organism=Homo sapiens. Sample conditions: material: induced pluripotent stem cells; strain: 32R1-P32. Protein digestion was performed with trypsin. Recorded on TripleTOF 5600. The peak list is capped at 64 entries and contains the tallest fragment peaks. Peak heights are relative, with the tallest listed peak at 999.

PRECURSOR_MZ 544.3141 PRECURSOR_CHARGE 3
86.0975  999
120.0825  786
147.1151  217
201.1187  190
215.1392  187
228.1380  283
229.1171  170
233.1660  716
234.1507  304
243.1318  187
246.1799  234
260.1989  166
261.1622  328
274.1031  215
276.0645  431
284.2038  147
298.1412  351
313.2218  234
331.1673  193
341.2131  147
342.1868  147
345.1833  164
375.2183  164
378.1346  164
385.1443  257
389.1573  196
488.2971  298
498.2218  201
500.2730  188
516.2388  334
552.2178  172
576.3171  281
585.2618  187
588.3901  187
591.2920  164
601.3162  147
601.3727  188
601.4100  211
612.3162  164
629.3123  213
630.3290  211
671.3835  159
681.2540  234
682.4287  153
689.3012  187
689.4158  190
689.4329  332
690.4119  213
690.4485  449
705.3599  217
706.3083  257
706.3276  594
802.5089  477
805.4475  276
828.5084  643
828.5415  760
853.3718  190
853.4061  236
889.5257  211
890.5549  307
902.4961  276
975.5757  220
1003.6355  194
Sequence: IESEGLLSLTTQLVK [very high]
Modifications: none; Monoisotopic mass: 1629.9189 Da; Precursor mass error: +1.0 ppm; Matched intensity: 21%; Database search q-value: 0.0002; Protein's organism: Homo sapiens
Peak labels: y1 at 147.1151, y2 at 246.1799, y6 at 689.4158, y7 at 802.5089, y8 at 889.5257, b2 at 243.1318, b5 at 516.2388, b6 at 629.3123, b5-H2O at 498.2218, a2 at 215.1392, a6 at 601.3162, immonium L/I at 86.0975